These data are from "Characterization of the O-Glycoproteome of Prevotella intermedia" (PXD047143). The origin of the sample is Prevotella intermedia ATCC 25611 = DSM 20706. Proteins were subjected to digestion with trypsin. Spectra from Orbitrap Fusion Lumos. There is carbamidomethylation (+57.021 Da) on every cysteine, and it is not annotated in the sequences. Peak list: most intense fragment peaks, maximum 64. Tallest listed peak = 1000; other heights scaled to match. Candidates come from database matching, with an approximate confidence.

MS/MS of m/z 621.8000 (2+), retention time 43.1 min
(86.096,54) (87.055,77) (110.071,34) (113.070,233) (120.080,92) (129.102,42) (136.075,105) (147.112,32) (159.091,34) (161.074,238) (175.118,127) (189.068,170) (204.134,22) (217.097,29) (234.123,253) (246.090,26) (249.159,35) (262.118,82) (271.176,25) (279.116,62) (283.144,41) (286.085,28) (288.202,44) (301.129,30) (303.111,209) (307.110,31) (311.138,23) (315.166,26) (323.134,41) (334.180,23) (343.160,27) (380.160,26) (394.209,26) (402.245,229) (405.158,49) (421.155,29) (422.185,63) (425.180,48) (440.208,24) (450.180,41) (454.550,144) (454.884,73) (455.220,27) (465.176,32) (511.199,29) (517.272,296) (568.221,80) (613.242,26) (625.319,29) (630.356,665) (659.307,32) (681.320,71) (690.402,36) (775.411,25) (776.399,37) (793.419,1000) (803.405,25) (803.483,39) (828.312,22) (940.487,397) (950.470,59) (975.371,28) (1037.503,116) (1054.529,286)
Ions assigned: 86.10 -> imm. L/I; 87.06 -> imm. N; 120.08 -> imm. F; 136.08 -> imm. Y; 161.07 -> a2; 175.12 -> y1; 189.07 -> b2; 234.12 -> internal NF-CO; 246.09 -> internal MN; 262.12 -> internal NF; 271.18 -> y2-NH3; 283.14 -> internal FY-CO; 286.09 -> b3-NH3; 288.20 -> y2; 303.11 -> b3; 311.14 -> internal FY; 343.16 -> internal LDN; 402.25 -> y3; 422.19 -> a4; 425.18 -> internal NFY; 450.18 -> b4; 517.27 -> y4; 613.24 -> b5; 630.36 -> y5; 775.41 -> y6-H2O; 776.40 -> y6-NH3; 793.42 -> y6; 940.49 -> y7; 1037.50 -> y8-NH3; 1054.53 -> y8
Sequence: GMNFYLDNIR
Probability: 99%
Modifications: none; Molecular formula: C55H83N15O16S; Calculated mass: 1241.5863 Da; Explained intensity: 76%; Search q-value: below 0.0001